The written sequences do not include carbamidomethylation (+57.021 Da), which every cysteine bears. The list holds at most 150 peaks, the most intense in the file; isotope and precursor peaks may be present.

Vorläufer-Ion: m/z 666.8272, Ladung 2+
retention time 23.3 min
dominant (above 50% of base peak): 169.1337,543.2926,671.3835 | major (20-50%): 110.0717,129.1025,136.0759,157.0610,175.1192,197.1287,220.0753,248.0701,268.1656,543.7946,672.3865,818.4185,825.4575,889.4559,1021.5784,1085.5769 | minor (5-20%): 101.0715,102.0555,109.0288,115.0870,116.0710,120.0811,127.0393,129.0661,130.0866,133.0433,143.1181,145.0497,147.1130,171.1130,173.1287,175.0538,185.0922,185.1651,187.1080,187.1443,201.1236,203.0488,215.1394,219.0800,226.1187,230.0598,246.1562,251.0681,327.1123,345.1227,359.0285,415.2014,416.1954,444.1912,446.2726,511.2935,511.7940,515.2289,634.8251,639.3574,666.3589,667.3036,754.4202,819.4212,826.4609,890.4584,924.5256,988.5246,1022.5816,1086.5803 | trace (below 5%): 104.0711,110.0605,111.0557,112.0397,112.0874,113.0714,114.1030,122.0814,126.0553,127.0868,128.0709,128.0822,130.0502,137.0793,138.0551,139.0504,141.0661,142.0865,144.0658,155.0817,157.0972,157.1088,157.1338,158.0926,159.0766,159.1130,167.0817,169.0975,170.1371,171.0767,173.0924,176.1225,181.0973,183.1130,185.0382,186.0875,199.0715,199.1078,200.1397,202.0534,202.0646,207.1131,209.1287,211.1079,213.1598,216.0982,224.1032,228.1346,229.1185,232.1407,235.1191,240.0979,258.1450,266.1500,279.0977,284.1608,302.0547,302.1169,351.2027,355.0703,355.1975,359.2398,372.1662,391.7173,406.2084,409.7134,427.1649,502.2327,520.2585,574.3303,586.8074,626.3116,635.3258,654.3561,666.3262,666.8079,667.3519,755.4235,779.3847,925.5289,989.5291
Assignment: CSPVAM(+15.99)PQSLAR (prob. 99%)
Monoisotopic mass: 1331.6326 Da | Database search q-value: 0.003 | Neutral mass: 1331.640 Da | Termini: one end was not made by the enzyme
Annotation:
175.1192 → y_1
246.1562 → y_2
359.2398 → y_3
446.2726 → y_4
574.3303 → y_5
671.3835 → y_6
818.4185 → y_7
409.7134 → y_7^2
889.4559 → y_8
988.5246 → y_9
1085.5769 → y_10
543.2926 → y_10^2
586.8074 → y_11^2
248.0701 → b_2
345.1227 → b_3
444.1912 → b_4
515.2289 → b_5
157.1088 → y_1-H2O
158.0926 → y_1-NH3
654.3561 → y_6-NH3
754.4202 → y_7-CH4SO
825.4575 → y_8-CH4SO
924.5256 → y_9-CH4SO
1021.5784 → y_10-CH4SO
511.2935 → y_10-CH4SO^2
230.0598 → b_2-H2O
327.1123 → b_3-H2O
133.0433 → a_1
220.0753 → a_2
416.1954 → a_4
634.8251 → parent-CH4SO^2
266.1500 → int. SPV-H2O
268.1656 → int. PVA
284.1608 → int. SPV
355.1975 → int. SPVA
415.2014 → int. PVAM(+15.99)
101.0715 → Q immonium
112.0874 → R-NH3 immonium
176.1225 → y_1 iso1
511.7940 → y_10-CH4SO^2 iso1
543.7946 → y_10^2 iso1
635.3258 → parent-CH4SO^2 iso1
672.3865 → y_6 iso1
755.4235 → y_7-CH4SO iso1
819.4212 → y_7 iso1
826.4609 → y_8-CH4SO iso1
890.4584 → y_8 iso1
925.5289 → y_9-CH4SO iso1
989.5291 → y_9 iso1
1022.5816 → y_10-CH4SO iso1
1086.5803 → y_10 iso1

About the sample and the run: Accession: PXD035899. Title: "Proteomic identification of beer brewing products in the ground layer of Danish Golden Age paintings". Canvas samples extracted in GuHCl/TCEP/CAA/Tris at 80°C, LysC then trypsin digestion, C18 stage-tip cleanup; nanoLC C18 77 min gradient, DDA on Q Exactive HF (pilot top12, main top10) or Q Exactive HF-X. The enzyme used for digestion was trypsin. Recorded with HCD fragmentation (instrument: Q Exactive HF).